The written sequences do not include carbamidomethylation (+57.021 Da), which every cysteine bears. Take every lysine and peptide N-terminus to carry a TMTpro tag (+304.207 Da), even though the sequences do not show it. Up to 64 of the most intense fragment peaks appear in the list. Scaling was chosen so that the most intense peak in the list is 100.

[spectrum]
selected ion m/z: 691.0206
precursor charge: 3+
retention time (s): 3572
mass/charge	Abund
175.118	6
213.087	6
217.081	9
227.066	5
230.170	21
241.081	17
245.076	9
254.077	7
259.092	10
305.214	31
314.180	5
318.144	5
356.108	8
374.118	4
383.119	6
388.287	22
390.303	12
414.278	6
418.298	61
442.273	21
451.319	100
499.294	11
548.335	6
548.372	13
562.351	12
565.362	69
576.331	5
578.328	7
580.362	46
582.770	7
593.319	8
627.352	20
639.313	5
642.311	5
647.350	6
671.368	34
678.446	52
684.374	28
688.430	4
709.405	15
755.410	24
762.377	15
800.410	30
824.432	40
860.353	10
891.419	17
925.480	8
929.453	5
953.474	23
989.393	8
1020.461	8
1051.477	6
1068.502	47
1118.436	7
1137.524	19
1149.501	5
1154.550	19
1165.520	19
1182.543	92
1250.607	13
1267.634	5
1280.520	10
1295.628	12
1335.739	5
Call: HGQGAS[+79.9663]EDNIINK
Confidence: secure, 99%
Modified residues: phosphorylation on S6
Chemical formula: C72[13C]14H142N21[15N]4O31P
Calculated mass: 2070.0392 Da
Precursor error: +0.4 ppm
Source protein: Potassium channel subfamily K member 10 (Kcnk10, Q8BUW1)
Position in protein: 431-443
Protein's organism: Mus musculus
Observed mass: 2070.040 Da
Order not shown by the fragments: S6-N9
Peak annotations: 451.32 is y(1)+, 565.36 is y(2)+, 678.45 is y(3)+, 442.27 is b(1)+, 499.29 is b(2)+, 627.35 is b(3)+, 314.18 is b(3)++, 684.37 is b(4)+, 755.41 is b(5)+, 1280.52 is b(9)+, 548.34 is y(2)-NH3+, 824.43 is b(6)-H3PO4+, 953.47 is b(7)-H3PO4+, 1068.50 is b(8)-H3PO4+, 1182.54 is b(9)-H3PO4+, 1295.63 is b(10)-H3PO4+, 414.28 is a(1)+, 217.08 is internal ED-CO, 227.07 is internal ED-H2O, 245.08 is internal ED, 305.21 is whole tag

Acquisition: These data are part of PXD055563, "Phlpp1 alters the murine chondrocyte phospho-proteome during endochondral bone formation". Taxon: Mus musculus. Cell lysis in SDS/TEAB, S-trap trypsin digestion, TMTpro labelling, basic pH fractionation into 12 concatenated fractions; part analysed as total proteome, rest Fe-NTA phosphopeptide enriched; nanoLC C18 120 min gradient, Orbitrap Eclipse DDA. Conditions of this sample: material: chondrocytes; extract: phosphopeptide enriched (Fe-NTA); fraction: 04. Peptides were generated by digestion with trypsin.